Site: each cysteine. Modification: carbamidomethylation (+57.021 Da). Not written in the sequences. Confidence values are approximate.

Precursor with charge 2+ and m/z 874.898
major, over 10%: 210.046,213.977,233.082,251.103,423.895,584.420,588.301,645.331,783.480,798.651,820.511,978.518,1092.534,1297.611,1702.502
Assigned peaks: 588.30 [y5]; 645.33 [y6]; 978.52 [y8]; 1092.53 [y10]; 251.10 [a2]
Top candidate: DYSSGFGGK(ac)YGVQADR
ID confidence: highly likely, 90%
Modifications: acetylation on K9; Elemental formula: C76H109N21O27; Intensity explained: 40%; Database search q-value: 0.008; Organism: Homo sapiens; Neutral mass: 1747.781 Da; Order not fixed by the main ion series: D1-F6, K9-Y10, V12-R16

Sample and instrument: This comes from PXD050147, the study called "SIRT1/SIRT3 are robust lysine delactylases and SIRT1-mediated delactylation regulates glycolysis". Biological source: Homo sapiens. The study asks whether the sirtuins SIRT1 and SIRT3 remove lysine lactylation (Kla) and which proteins they target. Proteins from wild-type, SIRT1 knockout and SIRT3 knockout HepG2 cells were digested, and lactylated or acetylated peptides were enriched with pan-specific antibodies and quantified. Sample conditions: strain: HepG2; material: cells; health: hepatoblastoma; genotype: wild type; extract: lysine acetylation peptide enrichment (pan anti-Kac). Proteolysis: trypsin. Data were collected with HCD fragmentation on Q Exactive HF.